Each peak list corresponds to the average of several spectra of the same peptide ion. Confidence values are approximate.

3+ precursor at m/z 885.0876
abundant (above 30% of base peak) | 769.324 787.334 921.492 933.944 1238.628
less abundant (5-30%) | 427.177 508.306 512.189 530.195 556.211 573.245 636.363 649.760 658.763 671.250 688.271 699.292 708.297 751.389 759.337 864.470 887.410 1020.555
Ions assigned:
427.177	b4-NH3
508.306	y4
530.195	internal PC(cam)GNT
573.245	b5
636.363	y5
688.271	b6
751.389	y6
759.337	a7
769.324	b7-H2O
787.334	b7
864.470	y7
921.492	y8
933.944	y17(2+)
1020.555	y9
1238.628	y11
Peptide matches:
1. QESVEDVPC(cam)GNTVAM(ox)VGLDQFITK [90%]
PTMs: carbamidomethylation on C9 and oxidation on M15; Molecular formula: C112H181N29O41S2; Calculated monoisotopic mass: 2652.2411 Da; Order not fixed by the main ion series: Q1-E5, P8-V13, A14-M15, F21-K24

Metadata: Source species: Zea mays. The experiment used CID for fragmentation.